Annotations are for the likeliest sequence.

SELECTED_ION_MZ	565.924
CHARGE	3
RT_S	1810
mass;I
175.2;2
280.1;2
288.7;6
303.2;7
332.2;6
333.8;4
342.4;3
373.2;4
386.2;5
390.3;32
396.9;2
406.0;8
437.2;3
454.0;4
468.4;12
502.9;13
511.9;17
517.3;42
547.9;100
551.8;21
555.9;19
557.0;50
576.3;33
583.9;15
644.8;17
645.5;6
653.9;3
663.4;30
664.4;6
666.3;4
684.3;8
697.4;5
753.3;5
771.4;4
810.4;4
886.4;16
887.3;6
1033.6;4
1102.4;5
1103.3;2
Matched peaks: {"175.2": "y1", "303.2": "y2", "390.3": "y3", "576.3": "y4", "288.7": "y4++", "663.4": "y5", "332.2": "y5++", "810.4": "y6", "684.3": "b4", "771.4": "b5", "886.4": "b6", "1033.6": "b7", "517.3": "b7++", "653.9": "b9++", "697.4": "b10++", "373.2": "y3-NH3", "386.2": "b2-H3PO4", "666.3": "b4-H2O", "753.3": "b5-H2O", "468.4": "b7-H3PO4++", "511.9": "b8-H3PO4++", "551.8": "b8-H2O++", "644.8": "b9-H2O++", "664.4": "y5 iso1", "887.3": "b6 iso1"}
Peptide call: [+229.1629]-SS[+79.9663]SLSDFSWSQR
Confidence in the match: toss-up
Close rivals: [+229.1629]-S[+79.9663]SSLSDFSWSQR [long shot]; [+229.1629]-SSS[+79.9663]LSDFSWSQR [long shot]
Positional isomers that this scan does not fully resolve.
Protein's organism: Homo sapiens; Neutral mass: 1694.750 Da

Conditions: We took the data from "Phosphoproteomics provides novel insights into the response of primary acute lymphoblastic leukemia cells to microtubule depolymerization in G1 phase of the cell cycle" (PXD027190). Origin (species): Homo sapiens. Sample details: strain: ALL-5 primary acute lymphoblastic leukemia cells; material: cells (G1 phase, elutriated); health: acute lymphoblastic leukemia; medium: Iscove's Modified Dulbecco's Medium with supplements; extract: phosphopeptide enriched (TiO2 and Fe-NTA). The sample was digested using trypsin. These spectra were measured on Orbitrap Fusion Lumos. Fragment tolerance: 0.5 m/z.